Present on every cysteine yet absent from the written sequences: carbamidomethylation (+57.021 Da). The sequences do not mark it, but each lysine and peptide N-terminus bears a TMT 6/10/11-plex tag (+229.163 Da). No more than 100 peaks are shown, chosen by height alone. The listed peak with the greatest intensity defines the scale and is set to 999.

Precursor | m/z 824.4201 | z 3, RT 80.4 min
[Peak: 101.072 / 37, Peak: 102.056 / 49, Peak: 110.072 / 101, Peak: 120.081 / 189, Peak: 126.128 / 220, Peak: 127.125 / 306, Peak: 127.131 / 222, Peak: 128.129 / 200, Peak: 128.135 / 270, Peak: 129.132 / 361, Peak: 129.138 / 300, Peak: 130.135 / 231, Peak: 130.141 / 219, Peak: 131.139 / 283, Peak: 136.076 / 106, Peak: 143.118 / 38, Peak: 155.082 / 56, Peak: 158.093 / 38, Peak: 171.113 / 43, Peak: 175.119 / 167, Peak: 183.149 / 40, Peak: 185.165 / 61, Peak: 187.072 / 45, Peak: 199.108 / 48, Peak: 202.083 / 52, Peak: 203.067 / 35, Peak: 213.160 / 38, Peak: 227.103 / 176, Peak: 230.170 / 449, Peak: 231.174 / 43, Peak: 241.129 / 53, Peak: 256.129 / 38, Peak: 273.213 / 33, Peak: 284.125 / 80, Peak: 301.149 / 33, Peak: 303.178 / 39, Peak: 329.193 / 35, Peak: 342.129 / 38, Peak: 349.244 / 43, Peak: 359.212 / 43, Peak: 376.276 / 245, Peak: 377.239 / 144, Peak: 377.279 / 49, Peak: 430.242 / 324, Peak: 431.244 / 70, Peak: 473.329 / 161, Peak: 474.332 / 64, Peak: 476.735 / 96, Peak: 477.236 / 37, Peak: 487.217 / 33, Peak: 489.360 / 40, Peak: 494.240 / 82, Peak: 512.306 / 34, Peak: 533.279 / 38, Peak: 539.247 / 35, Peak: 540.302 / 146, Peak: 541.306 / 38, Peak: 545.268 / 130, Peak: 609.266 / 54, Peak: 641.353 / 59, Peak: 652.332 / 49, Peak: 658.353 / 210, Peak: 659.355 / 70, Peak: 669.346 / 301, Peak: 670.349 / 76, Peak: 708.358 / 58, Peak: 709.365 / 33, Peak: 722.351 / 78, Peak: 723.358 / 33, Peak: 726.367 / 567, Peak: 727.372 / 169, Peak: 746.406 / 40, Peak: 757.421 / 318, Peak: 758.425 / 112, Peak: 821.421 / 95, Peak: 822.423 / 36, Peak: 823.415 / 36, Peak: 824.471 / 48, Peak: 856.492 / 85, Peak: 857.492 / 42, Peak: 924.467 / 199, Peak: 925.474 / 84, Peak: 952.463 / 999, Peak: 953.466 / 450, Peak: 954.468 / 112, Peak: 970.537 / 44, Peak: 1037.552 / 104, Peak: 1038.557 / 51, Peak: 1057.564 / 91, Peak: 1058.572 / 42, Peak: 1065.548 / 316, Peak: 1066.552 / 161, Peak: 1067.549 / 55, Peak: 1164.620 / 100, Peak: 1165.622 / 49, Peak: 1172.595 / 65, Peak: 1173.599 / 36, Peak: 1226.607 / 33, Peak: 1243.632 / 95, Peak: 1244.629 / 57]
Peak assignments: E immonium = 102.056, F immonium = 120.081, reporter = 126.128, reporter = 127.125, reporter = 127.131, reporter = 128.129, reporter = 128.135, reporter = 129.132, reporter = 129.138, reporter = 130.135, reporter = 130.141, reporter = 131.139, Y immonium = 136.076, internal VA-CO = 143.118, internal GP = 155.082, y1-NH3 = 158.093, internal VA = 171.113, y1 = 175.119, internal LV-CO = 185.165, internal EG = 187.072, internal PE-CO = 199.108, internal SN = 202.083, internal DS = 203.067, internal LV = 213.160, internal PE = 227.103, tag ion = 230.170, tag ion M+1 = 231.174, internal EGP = 284.125, internal SNV = 301.149, y3-CH4SO = 329.193, a1 = 349.244, b1 = 377.239, y4-CH4SO = 430.242, y4-CH4SO M+1 = 431.244, y4 = 494.240, a2 = 512.306, b2 = 540.302, b2 M+1 = 541.306, y5-CH4SO = 545.268, y5 = 609.266, a3 = 641.353, y6-CH4SO = 658.353, y6-CH4SO M+1 = 659.355, b3 = 669.346, b3 M+1 = 670.349, b4-H2O = 708.358, b4-H2O M+1 = 709.365, y6 = 722.351, y6 M+1 = 723.358, b4 = 726.367, b4 M+1 = 727.372, y7-CH4SO = 757.421, y7-CH4SO M+1 = 758.425, y7 = 821.421, y7 M+1 = 822.423, y8-CH4SO = 856.492, y8-CH4SO M+1 = 857.492, a6 = 924.467, a6 M+1 = 925.474, b6 = 952.463, b6 M+1 = 953.466, b6 M+2 = 954.468, y9-CH4SO = 970.537, a7 = 1037.552, a7 M+1 = 1038.557, y10-CH4SO = 1057.564, y10-CH4SO M+1 = 1058.572, b7 = 1065.548, b7 M+1 = 1066.552, b7 M+2 = 1067.549, b8 = 1164.620, b8 M+1 = 1165.622, y11-CH4SO = 1172.595, y11-CH4SO M+1 = 1173.599, y12-CH4SO = 1243.632, y12-CH4SO M+1 = 1244.629
Candidates, best first:
1) FYEGPELVADSNVVLDTAM[+15.9949]R [99%]
PTMs: oxidation on M19 | Formula: C106[13C]4H172N25[15N]O36S | Theoretical neutral mass: 2470.2253 Da | Precursor mass error: +5.3 ppm | Source protein: Cartilage oligomeric matrix protein (Comp, Q9R0G6) | Measured neutral mass: 2470.238 Da | Residues whose order the peaks leave open: P5-E6, A9-V13, T17-M19

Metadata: Sample organism: Mus musculus. Recorded for this sample: material: skeletal muscle. Digestion protease: trypsin. Measured on Q Exactive HF.